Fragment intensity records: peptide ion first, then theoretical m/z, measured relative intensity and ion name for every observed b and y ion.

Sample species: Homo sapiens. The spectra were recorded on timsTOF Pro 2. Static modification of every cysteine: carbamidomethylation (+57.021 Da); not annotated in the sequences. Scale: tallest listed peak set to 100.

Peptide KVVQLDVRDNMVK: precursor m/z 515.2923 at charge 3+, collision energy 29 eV
(1217.631,39) = y10;
(1167.648,56) = b10;
(861.461,46) = y7;
(708.387,57) = y12^2;
(683.409,39) = b6;
(658.853,54) = y11^2;
(649.848,66) = b11^2;
(609.319,58) = y10^2;
(584.328,66) = b10^2;
(568.382,58) = b5;
(545.290,60) = y9^2;
(491.265,58) = y4;
(431.234,100) = y7^2

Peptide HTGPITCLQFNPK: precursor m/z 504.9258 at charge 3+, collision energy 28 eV
(1269.604,32) = b11;
(1008.493,20) = b9;
(1007.498,32) = y8;
(906.450,44) = y7;
(880.435,28) = b8;
(767.350,54) = b7;
(746.420,44) = y6;
(635.306,4) = b11^2;
(633.336,55) = y5;
(607.320,45) = b6;
(560.795,73) = y9^2;
(506.272,100) = b5;
(505.277,18) = y4;
(504.750,52) = b9^2;
(504.253,12) = y8^2;
(393.188,27) = b4;
(384.179,75) = b7^2;
(358.208,27) = y3;
(304.164,63) = b6^2;
(296.135,42) = b3;
(244.166,100) = y2;
(239.114,38) = b2

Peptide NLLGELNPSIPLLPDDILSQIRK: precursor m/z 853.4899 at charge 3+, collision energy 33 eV
(1507.884,25) = y13;
(1297.747,24) = y11;
(1184.663,21) = y10;
(1166.168,24) = y21^2;
(1109.626,33) = y20^2;
(1051.578,24) = b10;
(1016.594,48) = y18^2;
(960.052,55) = y17^2;
(903.030,46) = y16^2;
(857.557,4) = y7;
(854.504,100) = y15^2;
(754.446,21) = y13^2;
(754.409,37) = b7;
(744.473,34) = y6;
(640.366,16) = b6;
(631.389,10) = y5;
(592.835,29) = y10^2;
(527.282,47) = b5;
(398.240,38) = b4;
(341.218,47) = b3;
(228.134,40) = b2

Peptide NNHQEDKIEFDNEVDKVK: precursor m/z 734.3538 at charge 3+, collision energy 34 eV
(1093.552,15) = y9;
(946.484,74) = y8;
(918.455,100) = y15^2;
(914.393,86) = b15^2;
(866.375,85) = b7;
(738.280,28) = b6;
(623.253,47) = b5;
(554.755,70) = b9^2;
(494.211,34) = b4;
(366.152,53) = b3

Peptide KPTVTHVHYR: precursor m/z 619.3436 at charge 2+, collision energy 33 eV
(1012.532,40) = y8;
(911.485,54) = y7;
(812.416,98) = y6;
(711.369,39) = y5;
(426.271,62) = b4;
(327.203,100) = b3

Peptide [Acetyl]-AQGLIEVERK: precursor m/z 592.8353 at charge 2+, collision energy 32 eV
(943.557,43) = y8;
(886.536,37) = y7;
(773.452,100) = y6;
(660.367,83) = y5;
(654.346,34) = b6;
(531.325,60) = y4;
(525.303,59) = b5;
(432.257,34) = y3;
(412.219,43) = b4;
(299.135,68) = b3;
(242.114,43) = b2